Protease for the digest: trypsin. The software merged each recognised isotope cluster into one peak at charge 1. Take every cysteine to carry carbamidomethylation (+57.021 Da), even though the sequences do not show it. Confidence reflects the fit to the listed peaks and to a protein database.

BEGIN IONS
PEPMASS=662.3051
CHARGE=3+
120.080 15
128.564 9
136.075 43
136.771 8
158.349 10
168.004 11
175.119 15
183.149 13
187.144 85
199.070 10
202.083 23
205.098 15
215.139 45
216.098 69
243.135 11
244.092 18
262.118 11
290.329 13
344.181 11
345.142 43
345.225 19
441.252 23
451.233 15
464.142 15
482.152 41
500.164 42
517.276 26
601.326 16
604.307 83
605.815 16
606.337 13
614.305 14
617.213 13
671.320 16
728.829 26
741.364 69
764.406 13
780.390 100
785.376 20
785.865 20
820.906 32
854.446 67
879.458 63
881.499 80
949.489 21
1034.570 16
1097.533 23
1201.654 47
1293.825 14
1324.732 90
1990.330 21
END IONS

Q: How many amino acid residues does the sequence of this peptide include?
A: 18 residues long.

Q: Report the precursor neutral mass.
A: 1983.893 Da, i.e. (m/z − 1.00728) × 3.

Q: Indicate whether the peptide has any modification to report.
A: No modification to report.

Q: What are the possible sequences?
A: TNEAIDDEGWLHSGDIGR, high, 99%

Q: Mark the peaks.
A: y1 175.119; b2-NH3 199.070; b2 216.098; b3 345.142; y3 345.225; y5 517.276; y6 604.307; y12²⁺ 671.320; y13²⁺ 728.829; y7 741.364; y14²⁺ 785.376; y8 854.446; y10 1097.533